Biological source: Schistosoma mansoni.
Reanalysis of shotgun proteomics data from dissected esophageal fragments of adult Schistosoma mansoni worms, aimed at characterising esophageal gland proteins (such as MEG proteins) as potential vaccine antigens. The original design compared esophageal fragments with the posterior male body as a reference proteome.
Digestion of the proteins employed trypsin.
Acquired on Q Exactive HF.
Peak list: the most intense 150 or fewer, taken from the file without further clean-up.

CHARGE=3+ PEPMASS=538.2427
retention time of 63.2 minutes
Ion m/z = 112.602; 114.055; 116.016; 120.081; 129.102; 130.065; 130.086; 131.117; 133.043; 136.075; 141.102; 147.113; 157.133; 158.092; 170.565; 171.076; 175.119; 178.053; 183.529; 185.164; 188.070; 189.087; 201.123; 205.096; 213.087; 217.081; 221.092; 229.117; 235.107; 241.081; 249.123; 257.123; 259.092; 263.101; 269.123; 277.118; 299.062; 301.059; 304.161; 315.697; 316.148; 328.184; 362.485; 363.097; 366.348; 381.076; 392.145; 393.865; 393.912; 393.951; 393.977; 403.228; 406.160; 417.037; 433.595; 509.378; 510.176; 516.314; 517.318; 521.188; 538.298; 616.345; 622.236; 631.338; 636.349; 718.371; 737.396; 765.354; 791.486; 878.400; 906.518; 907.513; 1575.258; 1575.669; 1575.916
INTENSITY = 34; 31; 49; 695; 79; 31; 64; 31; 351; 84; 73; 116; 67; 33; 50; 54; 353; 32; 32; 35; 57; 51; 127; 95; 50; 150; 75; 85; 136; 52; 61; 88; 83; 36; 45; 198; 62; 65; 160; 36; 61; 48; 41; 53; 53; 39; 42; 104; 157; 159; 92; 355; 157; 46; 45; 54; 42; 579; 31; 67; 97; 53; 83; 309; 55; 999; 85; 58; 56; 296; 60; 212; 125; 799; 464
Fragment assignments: 175.119 y1 | 304.161 y2 | 403.228 y3 | 516.314 y4 | 631.338 y5 | 718.371 y6 | 878.400 y7 | 217.081 b2 | 622.236 b5 | 158.092 y1-NH3 | 189.087 a2 | 201.123 int(DL-CO) | 229.117 int(DL) | 235.107 int(DF-CO) | 241.081 int(EE-H2O) | 249.123 int(FE-CO) | 259.092 int(EE) | 263.101 int(DF) | 277.118 int(FE) | 316.148 int(SDL) | 328.184 int(DLV) | 363.097 int(C[+57.0215]SD) | 392.145 int(DFE) | 406.160 int(FEE) | 521.188 int(DFEE) | 120.081 imm. F | 133.043 imm. C(cam) | 517.318 y4 M+1
Likeliest peptide: TDFEELC[+57.0215]SDLVER
Assignment confidence: 99%
Mods: carbamidomethylation on C7
Molecular formula: C67H105N17O27S
Theoretical neutral mass: 1611.7087 Da
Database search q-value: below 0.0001
Neutral mass: 1611.706 Da
Stretches of unproven order: T1-D2, F3-E5